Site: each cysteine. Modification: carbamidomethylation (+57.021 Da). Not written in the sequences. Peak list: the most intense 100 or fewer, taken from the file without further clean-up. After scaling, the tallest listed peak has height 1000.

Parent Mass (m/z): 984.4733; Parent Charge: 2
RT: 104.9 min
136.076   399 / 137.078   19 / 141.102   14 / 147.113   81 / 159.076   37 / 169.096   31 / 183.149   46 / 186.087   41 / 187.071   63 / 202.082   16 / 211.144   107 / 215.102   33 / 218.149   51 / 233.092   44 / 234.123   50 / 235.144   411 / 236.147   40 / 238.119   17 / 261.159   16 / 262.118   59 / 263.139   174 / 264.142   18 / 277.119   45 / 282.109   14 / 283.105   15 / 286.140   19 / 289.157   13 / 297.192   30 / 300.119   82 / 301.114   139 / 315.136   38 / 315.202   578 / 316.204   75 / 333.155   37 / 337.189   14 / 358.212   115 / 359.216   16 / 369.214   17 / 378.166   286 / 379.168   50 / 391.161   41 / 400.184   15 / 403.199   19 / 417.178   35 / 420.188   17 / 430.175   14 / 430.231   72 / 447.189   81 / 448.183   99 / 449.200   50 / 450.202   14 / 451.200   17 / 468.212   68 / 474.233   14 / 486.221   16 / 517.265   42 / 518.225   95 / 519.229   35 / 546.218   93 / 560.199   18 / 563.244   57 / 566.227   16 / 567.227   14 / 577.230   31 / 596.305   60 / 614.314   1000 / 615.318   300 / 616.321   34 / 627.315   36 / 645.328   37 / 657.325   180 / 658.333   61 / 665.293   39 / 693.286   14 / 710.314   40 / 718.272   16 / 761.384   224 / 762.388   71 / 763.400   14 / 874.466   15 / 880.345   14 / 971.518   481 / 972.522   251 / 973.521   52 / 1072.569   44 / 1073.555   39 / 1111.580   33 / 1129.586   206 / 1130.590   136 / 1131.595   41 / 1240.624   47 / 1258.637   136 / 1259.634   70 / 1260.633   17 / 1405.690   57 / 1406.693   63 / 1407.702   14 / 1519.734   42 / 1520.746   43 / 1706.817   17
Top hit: YVDANFEGTPLFPSDPAK
P(correct): 99%
Modifications: none
Molecular formula: C91H130N20O29
Error: +0.4 ppm
Intensity explained: 91%
Cleavages seen: 16 of 17
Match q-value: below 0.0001
Neutral mass: 1966.932 Da
Residues the ladder does not order: Y1-V2
Interpreted peaks:
* 136.076 = immonium Y
* 137.078 = immonium Y iso1
* 141.102 = int. PA-CO
* 147.113 = y1
* 159.076 = int. GT
* 169.096 = int. PA
* 183.149 = int. PL-CO
* 186.087 = int. AN
* 187.071 = int. DA
* 211.144 = int. PL
* 215.102 = int. VD
* 218.149 = y2
* 234.123 = int. NF-CO
* 235.144 = a2
* 236.147 = a2 iso1
* 261.159 = int. LF
* 262.118 = int. NF
* 263.139 = b2
* 264.142 = b2 iso1
* 277.119 = int. FE
* 282.109 = int. PSD-H2O
* 286.140 = int. VDA
* 297.192 = y3-H2O
* 300.119 = int. PSD
* 301.114 = int. DAN
* 315.202 = y3
* 316.204 = y3 iso1
* 333.155 = int. ANF
* 358.212 = int. PLF
* 359.216 = int. PLF iso1
* 369.214 = int. GTPL
* 378.166 = b3
* 379.168 = b3 iso1
* 391.161 = int. NFE
* 400.184 = int. VDAN
* 430.231 = y4
* 447.189 = int. FPSD
* 448.183 = int. DANF
* 449.200 = b4
* 450.202 = b4 iso1
* 517.265 = y5
* 546.218 = b5-NH3
* 563.244 = b5
* 596.305 = y6-H2O
* 614.314 = y6
* 615.318 = y6 iso1
* 616.321 = y6 iso2
* 657.325 = int. PLFPSD
* 658.333 = int. PLFPSD iso1
* 693.286 = b6-NH3
* 710.314 = b6
* 761.384 = y7
* 762.388 = y7 iso1
* 874.466 = y8
* 971.518 = y9
* 972.522 = y9 iso1
* 973.521 = y9 iso2
* 1072.569 = y10
* 1111.580 = y11-H2O
* 1129.586 = y11
* 1130.590 = y11 iso1
* 1131.595 = y11 iso2
* 1240.624 = y12-H2O
* 1258.637 = y12
* 1259.634 = y12 iso1
* 1260.633 = y12 iso2
* 1405.690 = y13
* 1406.693 = y13 iso1
* 1407.702 = y13 iso2
* 1519.734 = y14
* 1520.746 = y14 iso1

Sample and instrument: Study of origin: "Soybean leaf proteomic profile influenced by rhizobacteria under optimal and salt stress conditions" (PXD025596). Sample origin: Glycine max. The sample: material: leaf; setting: growth chamber, vermiculite; time: 28 days after planting. The digesting enzyme was trypsin. Instrument of acquisition: Q Exactive HF.